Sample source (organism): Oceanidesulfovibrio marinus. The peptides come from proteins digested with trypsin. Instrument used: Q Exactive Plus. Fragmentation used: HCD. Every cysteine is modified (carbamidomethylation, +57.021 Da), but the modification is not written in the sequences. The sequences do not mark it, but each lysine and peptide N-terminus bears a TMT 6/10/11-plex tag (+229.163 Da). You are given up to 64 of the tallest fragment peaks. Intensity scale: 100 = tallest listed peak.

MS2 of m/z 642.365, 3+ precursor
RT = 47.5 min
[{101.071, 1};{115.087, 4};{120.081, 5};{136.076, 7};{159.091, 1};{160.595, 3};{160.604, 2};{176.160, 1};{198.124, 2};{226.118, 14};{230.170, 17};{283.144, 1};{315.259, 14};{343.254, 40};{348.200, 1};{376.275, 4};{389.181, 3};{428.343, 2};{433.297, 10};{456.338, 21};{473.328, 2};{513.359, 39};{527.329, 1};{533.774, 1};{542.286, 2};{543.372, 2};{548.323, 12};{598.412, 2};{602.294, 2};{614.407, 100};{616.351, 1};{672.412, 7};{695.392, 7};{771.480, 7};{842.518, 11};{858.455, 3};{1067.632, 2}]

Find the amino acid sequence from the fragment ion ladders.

The precursor at m/z 642.365 with charge 3+ has a neutral mass of 1924.073 Da.

Reading the y ions from the C-terminus, with water plus a proton (19.018) as the start:
y1 376.275: +357.257 = K(+229.16)
y2 433.297: +57.022 = G
y3 548.323: +115.026 = D
y4 695.392: +147.069 = F
y5 858.455: +163.063 = Y
From the last y ion to the intact peptide (MH+): 1066.63 = an unread stretch

Beginning at a proton (1.007), read the b ions from the N-terminus:
b1 343.254: +342.247 = L/I with the terminal +229.16
b2 456.338: +113.084 = L/I
b3 543.372: +87.034 = S
b4 672.412: +129.040 = E
b5 771.480: +99.068 = V
b6 842.518: +71.038 = A
b8 1067.632: +225.114 = tentatively P + Q, order unknown

These singly charged ions give only part of the sequence: LLSEVA[225.114]YFDGK. L is written for L/I.

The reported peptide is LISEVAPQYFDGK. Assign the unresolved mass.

- PQ: calculated 225.111, observed 225.114
Peptide mass: 1924.071 Da (calculated).

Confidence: confident
Peak identities:
101.071 imm(Q)
120.081 imm(F)
136.076 imm(Y)
198.124 internal PQ-CO
226.118 internal PQ
230.170 whole tag
315.259 a_1
343.254 b_1
348.200 y_4++
376.275 y_1
389.181 internal PQY
428.343 a_2
433.297 y_2
456.338 b_2
533.774 y_7-NH3++
542.286 y_7++
543.372 b_3
548.323 y_3
672.412 b_4
695.392 y_4
771.480 b_5
842.518 b_6
858.455 y_5
1067.632 b_8